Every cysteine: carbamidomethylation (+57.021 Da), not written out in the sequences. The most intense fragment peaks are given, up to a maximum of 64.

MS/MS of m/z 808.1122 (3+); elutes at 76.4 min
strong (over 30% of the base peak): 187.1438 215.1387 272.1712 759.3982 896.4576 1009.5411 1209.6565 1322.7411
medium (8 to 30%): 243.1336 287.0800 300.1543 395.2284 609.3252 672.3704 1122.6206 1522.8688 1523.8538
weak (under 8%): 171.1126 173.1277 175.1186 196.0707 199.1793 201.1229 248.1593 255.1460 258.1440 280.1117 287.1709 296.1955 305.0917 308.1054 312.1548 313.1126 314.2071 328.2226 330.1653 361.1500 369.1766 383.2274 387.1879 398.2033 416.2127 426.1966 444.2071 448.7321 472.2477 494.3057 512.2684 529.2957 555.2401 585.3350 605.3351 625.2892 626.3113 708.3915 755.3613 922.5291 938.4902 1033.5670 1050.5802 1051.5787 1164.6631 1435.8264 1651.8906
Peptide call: TLLEGSGLESIISIIHSSLAEPR, probability 99%
Chemical formula: C106H180N28O36
Share of listed intensity explained: 74%
Observed mass: 2421.315 Da
Residues whose order the peaks leave open: T1-L2, E4-L8, A20-E21
Ion assignments: 171.1126 -> GL internal, 173.1277 -> SI-CO internal, 175.1186 -> y1, 187.1438 -> a2, 201.1229 -> SI internal, 215.1387 -> b2, 243.1336 -> LE internal, 255.1460 -> y2-NH3, 258.1440 -> SGL internal, 272.1712 -> y2, 296.1955 -> SII-H2O internal, 300.1543 -> LEG internal, 312.1548 -> LES-H2O internal, 314.2071 -> SII internal, 328.2226 -> b3, 330.1653 -> LES internal, 387.1879 -> LEGS internal, 448.7321 -> y8^2, 472.2477 -> y4, 585.3350 -> y5, 605.3351 -> y11^2, 672.3704 -> y6, 759.3982 -> y7, 896.4576 -> y8, 1009.5411 -> y9, 1122.6206 -> y10, 1209.6565 -> y11, 1322.7411 -> y12, 1435.8264 -> y13, 1522.8688 -> y14, 1651.8906 -> y15

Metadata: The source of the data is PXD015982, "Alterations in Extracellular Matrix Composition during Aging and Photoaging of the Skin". The sample derives from Homo sapiens. The sample: material: skin, forearm (sun-exposed); extract: cellular fraction (NaCl/CHAPS). Proteins were cut into peptides with trypsin. Measured on LTQ Orbitrap Velos.